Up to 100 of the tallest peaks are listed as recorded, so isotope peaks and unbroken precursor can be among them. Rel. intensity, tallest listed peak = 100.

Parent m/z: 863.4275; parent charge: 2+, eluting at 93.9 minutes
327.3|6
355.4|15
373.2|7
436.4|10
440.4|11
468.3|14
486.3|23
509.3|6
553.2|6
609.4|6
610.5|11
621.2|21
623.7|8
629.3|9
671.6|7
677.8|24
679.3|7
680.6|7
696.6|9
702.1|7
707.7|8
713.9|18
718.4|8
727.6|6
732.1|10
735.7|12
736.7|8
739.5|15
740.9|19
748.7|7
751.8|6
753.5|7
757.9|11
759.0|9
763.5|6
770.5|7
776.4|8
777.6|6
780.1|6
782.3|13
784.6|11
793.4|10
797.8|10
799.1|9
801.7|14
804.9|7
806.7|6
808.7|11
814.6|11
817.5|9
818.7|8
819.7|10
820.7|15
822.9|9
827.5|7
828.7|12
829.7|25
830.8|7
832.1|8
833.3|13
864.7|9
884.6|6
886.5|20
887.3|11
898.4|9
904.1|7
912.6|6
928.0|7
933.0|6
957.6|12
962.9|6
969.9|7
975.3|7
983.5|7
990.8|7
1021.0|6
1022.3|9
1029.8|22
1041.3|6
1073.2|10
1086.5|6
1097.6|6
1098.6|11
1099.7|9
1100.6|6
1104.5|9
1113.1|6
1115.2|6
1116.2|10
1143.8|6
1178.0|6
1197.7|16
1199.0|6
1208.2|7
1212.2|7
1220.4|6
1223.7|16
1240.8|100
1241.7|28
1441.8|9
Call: DLGSLPADAFETYK[Carbamyl]R - fairly confident
Calculated mass: 1724.8370 Da | Share of listed intensity explained: 26% | Bond coverage: 8 of 14 | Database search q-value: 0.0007 | Observed mass: 1724.840 Da
Fragment matches: 373.2 -> b(4), 468.3 -> b(5)-H2O, 486.3 -> b(5), 509.3 -> y(3), 610.5 -> y(4), 621.2 -> y(10)++, 739.5 -> y(5), 886.5 -> y(6), 887.3 -> y(6) 13C, 957.6 -> y(7), 1098.6 -> b(11)-H2O, 1143.8 -> y(9), 1240.8 -> y(10), 1241.7 -> y(10) 13C

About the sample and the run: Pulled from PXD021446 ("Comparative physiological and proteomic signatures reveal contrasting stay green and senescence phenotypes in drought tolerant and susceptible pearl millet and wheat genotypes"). Species in the dataset: Triticum aestivum and [Pennisetum] glaucum subsp. monodii. Recorded for this sample: extract: total protein, SDS-PAGE pre-fractionated, in-gel tryptic digest. Cleaved with trypsin. Peptides were fragmented with CID and the spectra were recorded on LTQ Orbitrap Elite. Low-resolution MS/MS; allow 0.5 m/z on fragment masses.